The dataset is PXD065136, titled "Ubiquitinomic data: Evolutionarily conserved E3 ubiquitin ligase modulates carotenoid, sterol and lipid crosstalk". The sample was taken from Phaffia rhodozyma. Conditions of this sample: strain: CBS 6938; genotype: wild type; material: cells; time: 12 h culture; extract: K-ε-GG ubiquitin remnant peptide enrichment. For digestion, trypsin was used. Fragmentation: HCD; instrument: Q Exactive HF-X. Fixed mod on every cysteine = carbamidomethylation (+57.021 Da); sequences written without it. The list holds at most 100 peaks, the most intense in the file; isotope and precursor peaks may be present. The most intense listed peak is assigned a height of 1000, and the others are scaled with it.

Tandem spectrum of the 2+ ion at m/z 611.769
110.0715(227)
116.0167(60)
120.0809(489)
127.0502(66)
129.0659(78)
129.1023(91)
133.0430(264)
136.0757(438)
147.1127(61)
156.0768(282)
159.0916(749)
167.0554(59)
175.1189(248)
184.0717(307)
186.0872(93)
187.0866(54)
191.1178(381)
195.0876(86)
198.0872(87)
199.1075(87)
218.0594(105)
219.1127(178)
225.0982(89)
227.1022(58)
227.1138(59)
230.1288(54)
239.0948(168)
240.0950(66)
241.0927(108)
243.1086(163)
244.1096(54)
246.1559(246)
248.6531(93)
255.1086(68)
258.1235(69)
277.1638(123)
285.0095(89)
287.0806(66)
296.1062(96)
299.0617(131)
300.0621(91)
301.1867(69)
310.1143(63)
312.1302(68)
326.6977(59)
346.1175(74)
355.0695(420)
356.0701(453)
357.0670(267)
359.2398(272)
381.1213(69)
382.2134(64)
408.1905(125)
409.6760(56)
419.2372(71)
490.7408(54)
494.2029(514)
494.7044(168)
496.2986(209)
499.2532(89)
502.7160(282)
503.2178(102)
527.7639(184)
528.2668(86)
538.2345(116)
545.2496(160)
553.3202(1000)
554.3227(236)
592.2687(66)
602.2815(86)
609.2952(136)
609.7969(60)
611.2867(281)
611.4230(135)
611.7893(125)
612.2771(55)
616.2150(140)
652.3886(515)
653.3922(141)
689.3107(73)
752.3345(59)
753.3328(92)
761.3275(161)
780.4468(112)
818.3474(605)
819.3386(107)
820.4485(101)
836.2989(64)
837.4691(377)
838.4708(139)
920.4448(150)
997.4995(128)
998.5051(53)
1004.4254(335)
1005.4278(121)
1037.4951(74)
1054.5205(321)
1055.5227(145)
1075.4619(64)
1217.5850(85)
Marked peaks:
mz,ion
110.0715,imm H
120.0809,imm F
129.1023,y1-H2O
133.0430,imm C(cam)
147.1127,y1
159.0916,imm W
191.1178,a2
219.1127,b2
408.1905,y3
409.6760,y7²⁺
494.2029,y8-NH3²⁺
494.7044,y8-NH3²⁺+i
502.7160,y8²⁺
503.2178,y8²⁺+i
538.2345,y9²⁺
545.2496,y4
761.3275,y6
818.3474,y7
1004.4254,y8
1005.4278,y8+i
1075.4619,y9
Top hit: FAWGSEHCTK
Probability correct: 0.99
Other possibilities: -
Share of listed intensity explained: 31% | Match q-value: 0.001 | Organism: Phaffia rhodozyma | Termini: one end was not made by the enzyme | Order not fixed by the main ion series: S5-E6, C8-T9